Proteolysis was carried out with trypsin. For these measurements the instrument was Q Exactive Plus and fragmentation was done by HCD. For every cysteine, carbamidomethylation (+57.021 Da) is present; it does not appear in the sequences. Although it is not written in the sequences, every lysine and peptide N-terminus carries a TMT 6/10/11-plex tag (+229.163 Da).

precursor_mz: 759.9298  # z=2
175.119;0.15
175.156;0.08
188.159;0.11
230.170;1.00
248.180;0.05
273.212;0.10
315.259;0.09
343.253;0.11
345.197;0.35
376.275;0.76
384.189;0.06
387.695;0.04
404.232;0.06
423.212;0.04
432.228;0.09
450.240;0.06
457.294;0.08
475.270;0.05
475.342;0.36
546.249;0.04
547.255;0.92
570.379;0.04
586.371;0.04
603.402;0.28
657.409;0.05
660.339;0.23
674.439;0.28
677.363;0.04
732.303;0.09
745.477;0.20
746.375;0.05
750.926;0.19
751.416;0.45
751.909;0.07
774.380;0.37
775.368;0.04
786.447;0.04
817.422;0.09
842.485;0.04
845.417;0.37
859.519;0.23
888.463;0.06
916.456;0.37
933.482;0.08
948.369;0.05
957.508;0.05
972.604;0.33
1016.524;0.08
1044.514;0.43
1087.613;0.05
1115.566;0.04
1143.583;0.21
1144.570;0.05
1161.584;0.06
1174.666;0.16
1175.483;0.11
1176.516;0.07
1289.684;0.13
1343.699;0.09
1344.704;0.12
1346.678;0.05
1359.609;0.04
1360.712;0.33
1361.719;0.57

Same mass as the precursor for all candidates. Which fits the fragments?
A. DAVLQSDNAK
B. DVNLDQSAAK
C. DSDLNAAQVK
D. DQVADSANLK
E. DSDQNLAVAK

Candidate C, DSDLNAAQVK.

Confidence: near certain, 99%
Peak labels: 230.170 = tag ion | 345.197 = b1+ | 376.275 = y1+ | 404.232 = a2+ | 432.228 = b2+ | 475.342 = y2+ | 547.255 = b3+ | 586.371 = y3-NH3+ | 603.402 = y3+ | 657.409 = y4-NH3+ | 660.339 = b4+ | 674.439 = y4+ | 745.477 = y5+ | 750.926 = p-H2O++ | 751.416 = p-NH3++ | 774.380 = b5+ | 817.422 = a6+ | 842.485 = y6-NH3+ | 845.417 = b6+ | 859.519 = y6+ | 888.463 = a7+ | 916.456 = b7+ | 972.604 = y7+ | 1016.524 = a8+ | 1044.514 = b8+ | 1143.583 = b9+ | 1174.666 = y9+